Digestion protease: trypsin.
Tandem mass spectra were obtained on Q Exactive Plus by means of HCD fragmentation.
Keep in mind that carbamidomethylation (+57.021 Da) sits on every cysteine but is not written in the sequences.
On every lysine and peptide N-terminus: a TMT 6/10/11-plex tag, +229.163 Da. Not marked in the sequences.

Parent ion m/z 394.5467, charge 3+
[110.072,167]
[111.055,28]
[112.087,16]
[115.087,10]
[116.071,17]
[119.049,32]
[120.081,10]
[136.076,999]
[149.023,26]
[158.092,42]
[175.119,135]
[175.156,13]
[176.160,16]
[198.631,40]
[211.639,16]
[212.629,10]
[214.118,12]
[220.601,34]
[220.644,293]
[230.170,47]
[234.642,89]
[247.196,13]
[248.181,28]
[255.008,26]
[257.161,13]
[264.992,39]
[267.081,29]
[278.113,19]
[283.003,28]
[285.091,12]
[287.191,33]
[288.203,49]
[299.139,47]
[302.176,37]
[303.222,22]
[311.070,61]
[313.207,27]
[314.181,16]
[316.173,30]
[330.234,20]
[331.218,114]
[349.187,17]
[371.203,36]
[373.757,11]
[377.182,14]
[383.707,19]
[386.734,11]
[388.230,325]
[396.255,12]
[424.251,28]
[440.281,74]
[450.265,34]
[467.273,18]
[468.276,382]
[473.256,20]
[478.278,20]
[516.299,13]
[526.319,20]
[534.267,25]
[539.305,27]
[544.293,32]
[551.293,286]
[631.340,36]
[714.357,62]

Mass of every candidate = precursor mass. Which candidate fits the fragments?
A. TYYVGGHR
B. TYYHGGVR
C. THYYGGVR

THYYGGVR, candidate C. b and y ions matched in the spectrum: 2 for A, 3 for B and 9 for C.

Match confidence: 0.98
Matched peaks: 110.072 (imm H), 112.087 (imm R-17), 136.076 (imm Y), 158.092 (y1-17), 175.119 (y1), 214.118 (int. GGV), 230.170 (intact tag), 234.642 (b2(2+)), 257.161 (y2-17), 278.113 (int. YGG), 303.222 (a1), 314.181 (y3-17), 316.173 (b3(2+)), 331.218 (b1), 371.203 (y4-17), 377.182 (int. YGGV), 388.230 (y4), 440.281 (a2), 450.265 (b2-18), 468.276 (b2), 534.267 (y5-17), 551.293 (y5), 631.340 (b3), 714.357 (y6)